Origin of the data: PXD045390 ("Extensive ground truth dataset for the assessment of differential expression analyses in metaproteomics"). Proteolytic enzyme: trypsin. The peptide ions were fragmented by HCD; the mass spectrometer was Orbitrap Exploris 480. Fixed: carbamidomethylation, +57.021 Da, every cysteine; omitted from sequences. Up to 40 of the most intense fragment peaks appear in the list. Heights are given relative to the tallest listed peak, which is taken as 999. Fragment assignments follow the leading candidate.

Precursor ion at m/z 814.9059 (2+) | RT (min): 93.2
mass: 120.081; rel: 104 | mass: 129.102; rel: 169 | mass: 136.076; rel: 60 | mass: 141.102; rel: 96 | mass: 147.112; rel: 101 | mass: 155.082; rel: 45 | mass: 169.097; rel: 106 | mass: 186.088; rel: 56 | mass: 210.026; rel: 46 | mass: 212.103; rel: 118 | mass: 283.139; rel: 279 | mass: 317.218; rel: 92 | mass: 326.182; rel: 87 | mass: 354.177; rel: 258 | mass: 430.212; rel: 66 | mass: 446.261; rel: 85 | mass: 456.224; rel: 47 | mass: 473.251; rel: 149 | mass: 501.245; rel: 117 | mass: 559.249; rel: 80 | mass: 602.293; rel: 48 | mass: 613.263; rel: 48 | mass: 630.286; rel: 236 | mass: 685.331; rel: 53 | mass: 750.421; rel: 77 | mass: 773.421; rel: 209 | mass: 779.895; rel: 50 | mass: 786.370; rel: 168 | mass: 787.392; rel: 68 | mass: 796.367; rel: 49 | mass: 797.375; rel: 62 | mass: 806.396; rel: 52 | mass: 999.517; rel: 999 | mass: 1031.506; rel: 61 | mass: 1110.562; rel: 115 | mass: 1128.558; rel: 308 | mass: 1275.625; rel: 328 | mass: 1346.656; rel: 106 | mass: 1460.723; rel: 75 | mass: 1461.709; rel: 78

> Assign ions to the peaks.
y1 +K 147.112
y3 +GL 317.218
y4 +E 446.261
y7 +PMV 773.421
y9 +PE 999.517
y10 +E 1128.558
y11 +F 1275.625
y12 +A 1346.656
b2 +AP 169.097
b3 +N 283.139
b4 +A 354.177
b5 +F 501.245
b6 +E 630.286
y1-H2O 129.102
b6-NH3 613.263
a2 141.102
a4 326.182
a5 473.251
a6 602.293
p-NH3++ 806.396
int. NA 186.088
int. PN 212.103
int. PNAFE 559.249
imm F 120.081

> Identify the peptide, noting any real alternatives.
APNAFEPEPMVEGLK
Confidence in the match: 99%

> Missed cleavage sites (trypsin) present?
No missed cleavages.

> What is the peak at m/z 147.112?
m/z: 147.112 | Ion: y1 | Description: the last residue (K), charge 1+

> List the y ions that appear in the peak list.
y1, y3, y4, y7, y9, y10, y11 and y12.